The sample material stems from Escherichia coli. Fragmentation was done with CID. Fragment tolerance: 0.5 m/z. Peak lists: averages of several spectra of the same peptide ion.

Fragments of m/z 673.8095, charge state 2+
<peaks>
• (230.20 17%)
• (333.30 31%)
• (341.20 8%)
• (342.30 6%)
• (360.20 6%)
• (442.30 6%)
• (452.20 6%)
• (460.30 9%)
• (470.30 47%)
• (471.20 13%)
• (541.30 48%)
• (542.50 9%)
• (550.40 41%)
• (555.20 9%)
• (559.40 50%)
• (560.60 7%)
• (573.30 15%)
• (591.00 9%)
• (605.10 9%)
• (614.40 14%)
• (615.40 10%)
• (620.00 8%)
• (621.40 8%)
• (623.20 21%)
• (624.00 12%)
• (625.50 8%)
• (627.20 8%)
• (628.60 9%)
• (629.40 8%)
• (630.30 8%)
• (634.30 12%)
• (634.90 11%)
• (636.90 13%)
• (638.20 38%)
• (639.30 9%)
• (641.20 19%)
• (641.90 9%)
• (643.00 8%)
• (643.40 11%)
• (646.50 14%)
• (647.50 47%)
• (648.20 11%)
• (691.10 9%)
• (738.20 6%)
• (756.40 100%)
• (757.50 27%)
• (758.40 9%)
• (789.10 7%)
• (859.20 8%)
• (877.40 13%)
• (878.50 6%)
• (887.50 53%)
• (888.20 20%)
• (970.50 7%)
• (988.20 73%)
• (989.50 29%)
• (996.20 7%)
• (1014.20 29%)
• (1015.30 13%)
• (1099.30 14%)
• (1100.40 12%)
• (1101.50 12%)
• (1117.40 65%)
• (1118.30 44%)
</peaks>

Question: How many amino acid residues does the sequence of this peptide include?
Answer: It contains 12 residues.

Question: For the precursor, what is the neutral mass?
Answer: In daltons, 1345.604, from (m/z − 1.00728) × 2.

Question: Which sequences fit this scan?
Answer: TQETMTNAHSAR (99%)

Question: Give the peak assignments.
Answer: b2 at 230.20 | y3 at 333.30 | b3-H2O at 341.20 | b4-H2O at 442.30 | y4-H2O at 452.20 | b4 at 460.30 | y4 at 470.30 | y4 isotope at 471.20 | y5 at 541.30 | y10++ at 559.40 | b5-H2O at 573.30 | y7-H2O at 738.20 | y7 at 756.40 | y7 isotope at 757.50 | b8-H2O at 859.20 | b8 at 877.40 | b8 isotope at 878.50 | y8 at 887.50 | y9-H2O at 970.50 | y9 at 988.20 | b10 at 1101.50 | y10 at 1117.40 | y10 isotope at 1118.30

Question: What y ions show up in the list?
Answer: y3, y4, y5, y7, y8, y9 and y10.

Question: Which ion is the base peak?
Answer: The signal at m/z 756.40 is annotated y7: the last 7 residues (TNAHSAR), charge 1+.

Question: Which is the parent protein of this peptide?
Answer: Glucose-6-phosphate isomerase (pgi, P0A6T1), residues 212 to 223.